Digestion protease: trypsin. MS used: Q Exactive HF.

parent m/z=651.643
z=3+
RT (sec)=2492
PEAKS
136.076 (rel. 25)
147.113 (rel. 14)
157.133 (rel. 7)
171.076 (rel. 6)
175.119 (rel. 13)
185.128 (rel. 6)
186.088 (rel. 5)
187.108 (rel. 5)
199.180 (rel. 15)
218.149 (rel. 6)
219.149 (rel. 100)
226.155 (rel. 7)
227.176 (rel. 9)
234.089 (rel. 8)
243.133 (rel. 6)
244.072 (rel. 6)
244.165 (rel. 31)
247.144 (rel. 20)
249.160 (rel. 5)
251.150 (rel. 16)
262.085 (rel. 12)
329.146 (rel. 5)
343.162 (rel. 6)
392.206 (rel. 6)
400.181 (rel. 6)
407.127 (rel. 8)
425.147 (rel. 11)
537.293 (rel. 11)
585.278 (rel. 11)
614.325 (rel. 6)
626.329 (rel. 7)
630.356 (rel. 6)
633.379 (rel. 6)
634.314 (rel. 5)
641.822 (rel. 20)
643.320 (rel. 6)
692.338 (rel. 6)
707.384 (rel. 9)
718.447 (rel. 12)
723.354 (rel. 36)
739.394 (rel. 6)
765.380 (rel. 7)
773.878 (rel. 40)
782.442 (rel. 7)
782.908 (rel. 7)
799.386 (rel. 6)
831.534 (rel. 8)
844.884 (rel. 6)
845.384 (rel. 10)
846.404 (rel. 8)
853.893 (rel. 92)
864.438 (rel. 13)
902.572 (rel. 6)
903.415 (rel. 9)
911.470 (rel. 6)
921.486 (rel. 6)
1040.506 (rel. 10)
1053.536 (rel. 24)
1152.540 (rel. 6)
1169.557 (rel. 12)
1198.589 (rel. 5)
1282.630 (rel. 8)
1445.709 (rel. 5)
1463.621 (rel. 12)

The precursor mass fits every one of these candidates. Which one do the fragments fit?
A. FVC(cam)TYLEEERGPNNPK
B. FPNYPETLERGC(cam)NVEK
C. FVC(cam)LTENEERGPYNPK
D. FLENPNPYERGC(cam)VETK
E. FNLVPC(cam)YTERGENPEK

A

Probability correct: 0.99
Identified fragments: 136.08 [Y immonium], 147.11 [y1+], 219.15 [a2+], 226.16 [y2-H2O+], 234.09 [int(C(cam)T-CO)], 243.13 [int(LE)], 244.17 [y2+], 247.14 [b2+], 262.09 [int(C(cam)T)], 425.15 [int(C(cam)TY)], 585.28 [y10++], 626.33 [y6+], 641.82 [y11++], 723.35 [y12++], 773.88 [y13++], 844.88 [y14-H2O++], 845.38 [y14-NH3++], 853.89 [y14++], 903.42 [y15++], 911.47 [y8+], 1040.51 [y9+], 1152.54 [y10-NH3+], 1169.56 [y10+], 1282.63 [y11+], 1445.71 [y12+]